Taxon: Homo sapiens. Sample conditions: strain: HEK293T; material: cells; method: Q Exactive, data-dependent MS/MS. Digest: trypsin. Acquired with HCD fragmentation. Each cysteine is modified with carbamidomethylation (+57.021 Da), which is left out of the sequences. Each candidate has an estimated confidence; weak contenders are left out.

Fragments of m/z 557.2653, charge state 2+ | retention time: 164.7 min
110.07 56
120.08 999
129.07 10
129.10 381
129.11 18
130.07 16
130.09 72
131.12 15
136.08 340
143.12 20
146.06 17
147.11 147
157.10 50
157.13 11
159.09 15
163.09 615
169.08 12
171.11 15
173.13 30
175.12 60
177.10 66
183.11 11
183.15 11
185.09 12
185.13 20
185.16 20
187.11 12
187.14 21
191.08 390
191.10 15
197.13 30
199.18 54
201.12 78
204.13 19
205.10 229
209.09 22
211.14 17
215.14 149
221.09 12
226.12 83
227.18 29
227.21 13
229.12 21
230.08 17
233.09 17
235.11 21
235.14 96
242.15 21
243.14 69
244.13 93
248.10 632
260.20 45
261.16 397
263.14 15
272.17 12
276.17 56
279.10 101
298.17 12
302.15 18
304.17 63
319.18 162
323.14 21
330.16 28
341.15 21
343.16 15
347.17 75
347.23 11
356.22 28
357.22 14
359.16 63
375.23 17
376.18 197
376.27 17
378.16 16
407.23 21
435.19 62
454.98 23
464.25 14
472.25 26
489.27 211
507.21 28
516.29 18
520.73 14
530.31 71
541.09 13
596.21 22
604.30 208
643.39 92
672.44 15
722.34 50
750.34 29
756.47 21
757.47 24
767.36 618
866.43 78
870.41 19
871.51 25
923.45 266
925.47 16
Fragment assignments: 147.11 y1; 261.16 y2; 376.18 y3; 489.27 y4; 604.30 y5; 767.36 y6; 866.43 y7; 923.45 y8; 191.08 b1; 248.10 b2; 347.17 b3; 129.10 y1-18; 130.09 y1-17; 244.13 y2-17; 359.16 y3-17; 750.34 y6-17; 163.09 a1; 319.18 a3; 157.10 GV internal; 201.12 DI-28 internal; 229.12 DI internal; 230.08 DN internal; 235.14 VY-28 internal; 263.14 VY internal; 279.10 YD internal; 343.16 IDN internal; 378.16 VYD internal; 435.19 GVYD internal; 507.21 YDID internal; 120.08 imm. F; 136.08 imm. Y
Possible peptides:
1. [Carbamyl]-FGVYDIDNK (high, 99%)
Modified residues: carbamylation on the N-terminus
Molecular formula: C50H72N12O17
Error: +2.0 ppm
Share of listed intensity explained: 75%
From protein: Copine-3 (CPNE3, O75131)
Location: 77-85
Species: Homo sapiens
Order not fixed by the main ion series: none